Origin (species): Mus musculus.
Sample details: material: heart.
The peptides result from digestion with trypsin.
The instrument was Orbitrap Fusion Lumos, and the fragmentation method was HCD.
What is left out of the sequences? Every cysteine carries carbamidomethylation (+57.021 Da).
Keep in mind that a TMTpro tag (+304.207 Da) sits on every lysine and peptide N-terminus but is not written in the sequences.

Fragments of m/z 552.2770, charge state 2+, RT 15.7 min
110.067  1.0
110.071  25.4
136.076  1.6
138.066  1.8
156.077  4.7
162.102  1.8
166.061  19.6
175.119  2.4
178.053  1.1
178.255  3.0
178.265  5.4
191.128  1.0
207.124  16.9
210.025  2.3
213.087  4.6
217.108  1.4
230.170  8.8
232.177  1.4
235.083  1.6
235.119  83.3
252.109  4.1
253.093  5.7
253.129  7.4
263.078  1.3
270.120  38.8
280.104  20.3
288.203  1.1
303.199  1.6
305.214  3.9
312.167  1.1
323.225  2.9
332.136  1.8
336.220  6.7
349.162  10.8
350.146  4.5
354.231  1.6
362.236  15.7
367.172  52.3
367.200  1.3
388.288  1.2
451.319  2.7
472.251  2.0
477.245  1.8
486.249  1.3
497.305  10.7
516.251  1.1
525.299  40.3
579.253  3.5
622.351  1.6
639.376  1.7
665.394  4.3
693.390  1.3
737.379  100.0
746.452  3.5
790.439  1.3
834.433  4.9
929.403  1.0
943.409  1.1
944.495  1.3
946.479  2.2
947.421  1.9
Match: GYGEMSR
Confidence: likely, 80%
Lower-ranked matches: none of these - unlikely, 20%
Measured neutral mass: 1102.539 Da
Peaks accounted for:
b2+	525.299
b1+	362.236
a2+	497.305
whole tag	305.214
y5+	579.253
y1+	175.119
imm. Y	136.076